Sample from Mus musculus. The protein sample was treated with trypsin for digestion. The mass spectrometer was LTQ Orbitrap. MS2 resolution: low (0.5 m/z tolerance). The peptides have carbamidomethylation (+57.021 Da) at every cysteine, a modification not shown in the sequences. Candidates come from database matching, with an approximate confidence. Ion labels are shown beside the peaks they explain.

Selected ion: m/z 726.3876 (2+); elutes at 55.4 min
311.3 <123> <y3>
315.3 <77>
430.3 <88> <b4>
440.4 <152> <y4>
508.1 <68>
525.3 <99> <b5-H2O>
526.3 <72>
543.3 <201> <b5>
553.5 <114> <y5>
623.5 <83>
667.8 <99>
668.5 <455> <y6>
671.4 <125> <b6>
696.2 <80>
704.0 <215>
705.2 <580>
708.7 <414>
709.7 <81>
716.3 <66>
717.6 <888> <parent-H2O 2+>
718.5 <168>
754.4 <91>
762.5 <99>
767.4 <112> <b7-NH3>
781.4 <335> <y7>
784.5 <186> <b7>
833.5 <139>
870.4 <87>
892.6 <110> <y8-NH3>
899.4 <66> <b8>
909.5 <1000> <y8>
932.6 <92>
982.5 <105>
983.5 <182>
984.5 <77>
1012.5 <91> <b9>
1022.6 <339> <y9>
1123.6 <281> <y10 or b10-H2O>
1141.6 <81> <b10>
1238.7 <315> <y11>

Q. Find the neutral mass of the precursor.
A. It comes to 1450.761 Da, via (m/z − 1.00728) × 2.

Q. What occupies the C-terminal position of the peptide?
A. That is lysine (K).

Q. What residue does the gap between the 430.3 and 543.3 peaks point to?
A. The two peaks differ by 113.0; this matches leucine or isoleucine (L/I), residue mass 113.1.

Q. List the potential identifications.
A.
#1 VNDTIQIDLETGK(+6.02), 99%

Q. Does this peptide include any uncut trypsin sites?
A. No, none.

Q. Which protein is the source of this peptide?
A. Small ribosomal subunit protein eS4 (Rps4x, P62702), residues 156 to 168.

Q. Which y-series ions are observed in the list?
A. y3, y4, y5, y6, y7, y8, y9 and y11.

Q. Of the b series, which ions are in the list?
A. b4, b5, b6, b7, b8, b9 and b10.